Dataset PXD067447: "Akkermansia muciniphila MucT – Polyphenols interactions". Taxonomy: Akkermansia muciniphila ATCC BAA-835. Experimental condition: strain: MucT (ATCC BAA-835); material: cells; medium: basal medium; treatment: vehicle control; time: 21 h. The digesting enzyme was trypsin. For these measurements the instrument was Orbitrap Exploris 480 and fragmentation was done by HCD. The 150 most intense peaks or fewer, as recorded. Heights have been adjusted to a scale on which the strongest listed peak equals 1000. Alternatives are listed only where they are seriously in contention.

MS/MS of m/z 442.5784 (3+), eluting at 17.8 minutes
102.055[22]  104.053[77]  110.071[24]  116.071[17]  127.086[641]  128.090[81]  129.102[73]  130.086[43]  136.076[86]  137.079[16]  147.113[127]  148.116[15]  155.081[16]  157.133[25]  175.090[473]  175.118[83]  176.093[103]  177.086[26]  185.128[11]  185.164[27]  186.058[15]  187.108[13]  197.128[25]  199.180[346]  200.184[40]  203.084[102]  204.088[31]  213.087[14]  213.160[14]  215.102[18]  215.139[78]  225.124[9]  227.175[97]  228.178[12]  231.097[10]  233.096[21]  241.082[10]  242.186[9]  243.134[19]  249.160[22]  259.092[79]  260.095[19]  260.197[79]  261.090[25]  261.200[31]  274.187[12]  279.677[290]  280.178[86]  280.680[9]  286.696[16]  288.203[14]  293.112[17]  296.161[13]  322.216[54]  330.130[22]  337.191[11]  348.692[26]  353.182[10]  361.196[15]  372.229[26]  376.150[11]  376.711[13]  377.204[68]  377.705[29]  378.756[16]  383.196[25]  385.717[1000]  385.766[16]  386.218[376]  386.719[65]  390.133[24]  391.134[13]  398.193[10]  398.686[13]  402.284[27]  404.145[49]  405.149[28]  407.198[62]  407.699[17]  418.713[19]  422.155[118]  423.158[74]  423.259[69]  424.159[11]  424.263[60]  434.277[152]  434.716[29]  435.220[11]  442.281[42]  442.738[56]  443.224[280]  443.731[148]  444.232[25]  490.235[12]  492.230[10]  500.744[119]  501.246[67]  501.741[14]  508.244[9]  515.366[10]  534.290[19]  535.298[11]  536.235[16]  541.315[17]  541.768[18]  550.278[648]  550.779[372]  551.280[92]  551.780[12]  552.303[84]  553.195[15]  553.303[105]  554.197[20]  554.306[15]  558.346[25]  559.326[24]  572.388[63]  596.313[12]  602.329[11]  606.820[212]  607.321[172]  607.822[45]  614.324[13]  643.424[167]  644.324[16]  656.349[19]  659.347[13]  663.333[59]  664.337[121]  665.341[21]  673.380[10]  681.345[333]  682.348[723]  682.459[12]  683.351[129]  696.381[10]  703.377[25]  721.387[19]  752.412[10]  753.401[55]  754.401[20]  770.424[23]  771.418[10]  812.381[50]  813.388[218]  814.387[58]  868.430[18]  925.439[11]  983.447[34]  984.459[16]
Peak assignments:
175.118: y1+
288.203: y2+
558.346: y4+
279.677: y4++
673.380: y5+
337.191: y5++
770.424: y6+
385.717: y6++
500.744: y8++
550.278: y9++
606.820: y10++
227.175: b2+
541.315: y4-NH3+
656.349: y5-NH3+
752.412: y6-H2O+
753.401: y6-NH3+
376.711: y6-H2O++
377.204: y6-NH3++
868.430: y7-NH3+
434.716: y7-NH3++
983.447: y8-NH3+
492.230: y8-NH3++
541.768: y9-NH3++
423.259: b4-H2O+
199.180: a2+
330.130: VDD internal
596.313: PDNRL internal
200.184: a2+ isotope
228.178: b2+ isotope
280.178: y4++ isotope
280.680: y4++ 2nd isotope
377.705: y6-NH3++ isotope
386.218: y6++ isotope
386.719: y6++ 2nd isotope
435.220: y7-NH3++ isotope
501.246: y8++ isotope
550.779: y9++ isotope
551.280: y9++ 2nd isotope
551.780: y9++ 3rd isotope
607.321: y10++ isotope
607.822: y10++ 2nd isotope
754.401: y6-NH3+ isotope
984.459: y8-NH3+ isotope
Sequences that fit:
  IIVDDPDNRLR 0.99
Modifications: none; Bonds covered: 8 of 10; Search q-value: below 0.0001; From protein: Secretion protein HlyD family protein (Amuc_1382, B2UKT3); Location: 305-315; Species: Akkermansia muciniphila; Residues the ladder does not order: N8-R9